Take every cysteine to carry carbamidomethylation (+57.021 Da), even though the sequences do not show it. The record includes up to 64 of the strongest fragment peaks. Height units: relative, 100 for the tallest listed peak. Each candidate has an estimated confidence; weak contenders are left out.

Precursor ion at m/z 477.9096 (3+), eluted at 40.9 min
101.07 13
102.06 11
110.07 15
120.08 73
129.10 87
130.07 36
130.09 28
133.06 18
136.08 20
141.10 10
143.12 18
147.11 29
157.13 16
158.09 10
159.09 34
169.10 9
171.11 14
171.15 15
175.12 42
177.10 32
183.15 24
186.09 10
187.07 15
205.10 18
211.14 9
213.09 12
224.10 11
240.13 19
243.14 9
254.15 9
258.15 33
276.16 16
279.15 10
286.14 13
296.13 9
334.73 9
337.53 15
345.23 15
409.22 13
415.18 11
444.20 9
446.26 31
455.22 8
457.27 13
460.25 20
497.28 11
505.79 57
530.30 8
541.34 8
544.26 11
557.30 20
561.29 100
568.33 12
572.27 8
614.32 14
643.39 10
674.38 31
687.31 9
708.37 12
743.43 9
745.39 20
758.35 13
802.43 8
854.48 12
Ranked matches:
#1 DKEAWGAIN(+0.98)GLEK 99%
Chemical formula: C63H98N16O22 | Error: +2.0 ppm | Measured neutral mass: 1430.707 Da
Peaks accounted for: 147.11 -> y1; 276.16 -> y2; 446.26 -> y4; 561.29 -> y5; 674.38 -> y6; 802.43 -> y8; 687.31 -> b6; 758.35 -> b7; 129.10 -> y1-H2O; 130.09 -> y1-NH3; 258.15 -> y2-H2O; 544.26 -> y5-NH3; 286.14 -> int(IN(+0.98)G); 415.18 -> int(N(+0.98)GLE); 102.06 -> E immonium; 159.09 -> W immonium

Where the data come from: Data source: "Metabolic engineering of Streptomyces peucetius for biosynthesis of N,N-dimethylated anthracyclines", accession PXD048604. The material is from Streptomyces peucetius subsp. caesius. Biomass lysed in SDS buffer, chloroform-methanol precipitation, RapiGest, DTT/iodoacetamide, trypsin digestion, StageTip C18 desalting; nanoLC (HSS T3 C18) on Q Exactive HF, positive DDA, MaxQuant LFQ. Peptides were produced with trypsin as the protease. Fragmentation: HCD; instrument: Q Exactive HF.